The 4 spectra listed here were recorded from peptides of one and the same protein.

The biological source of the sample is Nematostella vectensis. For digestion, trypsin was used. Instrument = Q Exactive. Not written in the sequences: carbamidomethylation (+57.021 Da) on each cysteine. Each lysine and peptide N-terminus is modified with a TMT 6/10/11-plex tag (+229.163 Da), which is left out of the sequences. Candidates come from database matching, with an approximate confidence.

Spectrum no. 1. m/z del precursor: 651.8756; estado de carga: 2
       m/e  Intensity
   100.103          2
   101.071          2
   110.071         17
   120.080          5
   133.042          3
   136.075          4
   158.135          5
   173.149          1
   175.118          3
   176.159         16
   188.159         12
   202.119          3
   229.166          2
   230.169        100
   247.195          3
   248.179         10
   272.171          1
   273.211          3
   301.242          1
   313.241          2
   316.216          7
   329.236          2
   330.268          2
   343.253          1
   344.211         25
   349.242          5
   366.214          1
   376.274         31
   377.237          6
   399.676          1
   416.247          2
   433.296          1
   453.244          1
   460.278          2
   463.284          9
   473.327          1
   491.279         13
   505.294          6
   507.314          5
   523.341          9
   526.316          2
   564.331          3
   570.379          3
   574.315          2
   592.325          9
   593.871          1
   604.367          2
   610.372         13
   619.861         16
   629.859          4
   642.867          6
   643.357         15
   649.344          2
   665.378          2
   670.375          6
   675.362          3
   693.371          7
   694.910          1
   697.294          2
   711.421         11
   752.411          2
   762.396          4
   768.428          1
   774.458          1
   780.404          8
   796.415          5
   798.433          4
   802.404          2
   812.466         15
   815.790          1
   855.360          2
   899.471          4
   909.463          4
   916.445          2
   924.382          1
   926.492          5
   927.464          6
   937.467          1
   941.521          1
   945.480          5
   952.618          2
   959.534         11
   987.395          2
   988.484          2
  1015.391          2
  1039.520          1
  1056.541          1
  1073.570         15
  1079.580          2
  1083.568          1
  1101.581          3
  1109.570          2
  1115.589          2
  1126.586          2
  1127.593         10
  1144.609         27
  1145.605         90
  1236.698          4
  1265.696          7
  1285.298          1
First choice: NFTTSFK [0.99]
Ion assignments:
230.169 → whole tag
376.274 → y1
344.211 → b1
643.357 → precursor-NH3^2
812.466 → y5
610.372 → y3
491.279 → b2
959.534 → y6
711.421 → y4
463.284 → a2
592.325 → b3
523.341 → y2
780.404 → b5
693.371 → b4
316.216 → a1
927.464 → b6
642.867 → precursor-H2O^2
120.080 → immonium F
899.471 → a6
909.463 → b6-H2O
762.396 → b5-H2O
564.331 → a3
675.362 → b4-H2O
665.378 → a4
574.315 → b3-H2O
752.411 → a5
941.521 → y6-H2O

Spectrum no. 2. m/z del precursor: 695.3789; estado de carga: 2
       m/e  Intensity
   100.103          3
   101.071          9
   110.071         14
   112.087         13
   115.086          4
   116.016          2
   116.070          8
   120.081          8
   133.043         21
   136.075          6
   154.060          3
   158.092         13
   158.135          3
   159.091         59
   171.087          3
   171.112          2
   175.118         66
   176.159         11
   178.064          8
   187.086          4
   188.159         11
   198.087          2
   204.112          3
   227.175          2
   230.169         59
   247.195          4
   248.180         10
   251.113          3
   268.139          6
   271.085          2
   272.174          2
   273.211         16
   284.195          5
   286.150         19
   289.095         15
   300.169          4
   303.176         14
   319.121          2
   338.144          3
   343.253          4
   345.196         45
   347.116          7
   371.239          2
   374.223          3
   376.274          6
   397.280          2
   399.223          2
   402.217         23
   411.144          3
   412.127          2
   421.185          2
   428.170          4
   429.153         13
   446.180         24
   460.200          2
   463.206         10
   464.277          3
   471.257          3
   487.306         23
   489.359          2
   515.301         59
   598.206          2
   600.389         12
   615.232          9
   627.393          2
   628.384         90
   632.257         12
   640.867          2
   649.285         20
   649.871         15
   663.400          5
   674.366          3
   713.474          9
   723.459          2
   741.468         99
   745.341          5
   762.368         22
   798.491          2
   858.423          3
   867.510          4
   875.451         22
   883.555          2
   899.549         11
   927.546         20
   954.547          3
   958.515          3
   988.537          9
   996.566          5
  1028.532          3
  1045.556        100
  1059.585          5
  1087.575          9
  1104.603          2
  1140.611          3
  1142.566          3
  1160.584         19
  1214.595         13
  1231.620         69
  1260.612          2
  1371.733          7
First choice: DGLLLWCQR [0.99]
Ion assignments:
1045.556 → y8
741.468 → b5
628.384 → b4
175.118 → y1
159.091 → immonium W
230.169 → whole tag
515.301 → b3
345.196 → b1
446.180 → y3-NH3
487.306 → a3
402.217 → b2
762.368 → y5
875.451 → y6
133.043 → immonium C(cam)
649.285 → y4
927.546 → b6
286.150 → y2-NH3
289.095 → int(CQ)
303.176 → y2
112.087 → immonium R-NH3
158.092 → y1-NH3
600.389 → a4
632.257 → y4-NH3
899.549 → a6
463.206 → y3
713.474 → a5
101.071 → immonium Q
988.537 → y7
1087.575 → b7
347.116 → int(WC)
284.195 → int(GLL)
745.341 → y5-NH3
1059.585 → a7
300.169 → int(LW)
1028.532 → y8-NH3
374.223 → a2
858.423 → y6-NH3
272.174 → int(LW-CO)
397.280 → int(GLLL)
723.459 → b5-H2O
319.121 → int(WC-CO)
460.200 → int(LWC)
227.175 → int(LL)
171.112 → int(GL)

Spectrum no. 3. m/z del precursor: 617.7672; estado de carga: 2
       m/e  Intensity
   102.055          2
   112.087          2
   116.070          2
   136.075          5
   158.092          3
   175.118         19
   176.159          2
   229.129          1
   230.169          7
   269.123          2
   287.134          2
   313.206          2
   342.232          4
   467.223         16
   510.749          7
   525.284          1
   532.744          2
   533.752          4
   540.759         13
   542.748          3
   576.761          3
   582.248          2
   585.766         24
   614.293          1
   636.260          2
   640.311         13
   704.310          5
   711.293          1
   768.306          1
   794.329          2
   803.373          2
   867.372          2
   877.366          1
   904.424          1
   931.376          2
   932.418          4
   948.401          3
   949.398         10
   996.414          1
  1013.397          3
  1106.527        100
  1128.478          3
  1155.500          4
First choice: M(+15.99)M(+15.99)EDYER [0.99]
Ion assignments:
585.766 → precursor-CH4SO^2
175.118 → y1
467.223 → y3
230.169 → whole tag
136.075 → immonium Y
704.310 → b4-CH4SO
158.092 → y1-NH3
102.055 → immonium E
794.329 → y6-CH4SO
112.087 → immonium R-NH3
582.248 → y4
931.376 → b5
287.134 → y2-NH3
867.372 → b5-CH4SO
768.306 → b4
996.414 → b6-CH4SO
711.293 → y5

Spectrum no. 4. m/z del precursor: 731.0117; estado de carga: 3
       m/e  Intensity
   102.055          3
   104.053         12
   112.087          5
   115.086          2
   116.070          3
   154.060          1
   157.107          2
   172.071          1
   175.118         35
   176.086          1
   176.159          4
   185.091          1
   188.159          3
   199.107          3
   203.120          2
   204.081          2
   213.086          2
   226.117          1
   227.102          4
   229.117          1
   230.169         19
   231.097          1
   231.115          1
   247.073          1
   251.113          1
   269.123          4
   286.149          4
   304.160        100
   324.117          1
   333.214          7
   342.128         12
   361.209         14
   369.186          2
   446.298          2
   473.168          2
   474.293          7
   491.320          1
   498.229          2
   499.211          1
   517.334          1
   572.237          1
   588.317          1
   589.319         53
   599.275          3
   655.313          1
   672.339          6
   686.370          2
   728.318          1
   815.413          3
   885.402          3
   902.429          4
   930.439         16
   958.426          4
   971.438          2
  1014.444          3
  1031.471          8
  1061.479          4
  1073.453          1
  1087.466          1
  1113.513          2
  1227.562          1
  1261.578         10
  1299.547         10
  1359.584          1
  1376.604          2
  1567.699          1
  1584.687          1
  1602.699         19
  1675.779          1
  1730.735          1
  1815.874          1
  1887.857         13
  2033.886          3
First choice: MLDPEDMVETERPDER [0.99]
Ion assignments:
304.160 → y2
589.319 → b3
175.118 → y1
230.169 → whole tag
1602.699 → y13
930.439 → b6
361.209 → b1
1887.857 → b14
104.053 → immonium M
342.128 → int(DPE)
1261.578 → y10
1031.471 → y8
333.214 → a1
474.293 → b2
672.339 → y5
112.087 → immonium R-NH3
1061.479 → b7
286.149 → y2-H2O
227.102 → int(PE)
902.429 → y7
102.055 → immonium E
1014.444 → y8-NH3
199.107 → int(PE-CO)
815.413 → b5
885.402 → y7-NH3
203.120 → int(MV-CO)
369.186 → int(RPD)
1376.604 → y11
686.370 → b4
213.086 → int(DP)
157.107 → y1-H2O
473.168 → int(PEDM)
446.298 → a2
1113.513 → y9-NH3
498.229 → y4-H2O
655.313 → y5-NH3
499.211 → y4-NH3
229.117 → int(LD)
1675.779 → b12
231.097 → int(ET)
231.115 → int(MV)
247.073 → int(DM)
185.091 → int(DP-CO)
324.117 → int(DPE-H2O)
1359.584 → y11-NH3
1584.687 → y13-H2O
572.237 → int(PEDMV)

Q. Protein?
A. Alpha actinin (NEMVEDRAFT_v1g206855, A7S4X0).

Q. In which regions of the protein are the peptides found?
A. DGLLLWCQR (144-152), NFTTSFK (164-170), MLDPEDMVETERPDER (217-232), MMEDYER (271-277).

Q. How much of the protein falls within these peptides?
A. 4%, that is 39 of 896 residues.